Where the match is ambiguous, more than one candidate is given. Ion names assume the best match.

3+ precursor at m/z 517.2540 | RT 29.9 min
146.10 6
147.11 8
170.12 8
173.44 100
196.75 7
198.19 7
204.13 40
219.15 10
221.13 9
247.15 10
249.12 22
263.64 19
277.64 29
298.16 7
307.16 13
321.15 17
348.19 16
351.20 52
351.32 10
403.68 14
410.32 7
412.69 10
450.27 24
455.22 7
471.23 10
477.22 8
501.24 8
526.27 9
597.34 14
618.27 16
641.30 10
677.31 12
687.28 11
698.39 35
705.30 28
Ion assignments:
147.11,y1
204.13,y2
351.20,y3
450.27,y4
597.34,y5
698.39,y6
471.23,b5
618.27,b6
705.30,b7
477.22,b9^2
641.30,b7-CH4SO
687.28,b7-H2O
677.31,a7
219.15,internal-FV-CO
221.13,internal-FT-CO
247.15,internal-FV
249.12,internal-FT
348.19,internal-TFV
Peptide call: AGREGM(ox)SFTFVFGK (0.99)
Modified residues: oxidation on M6
Chemical formula: C70H104N18O20S
Explained intensity: 55%
Bond coverage: 9 of 13
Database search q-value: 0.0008
From protein: ATP-dependent RNA helicase CshA (CD630_07610, Q189V7)
Organism: Clostridioides difficile
Observed mass: 1548.740 Da
Residues whose order the peaks leave open: A1-G5

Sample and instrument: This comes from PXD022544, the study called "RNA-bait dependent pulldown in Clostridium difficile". Species of origin: Clostridioides difficile 630. Experimental condition: strain: 630; material: cell lysate; extract: RNA-bait pull-down eluate (streptavidin beads). Digestion protease: trypsin. The instrument was Orbitrap Fusion, and the fragmentation method was HCD.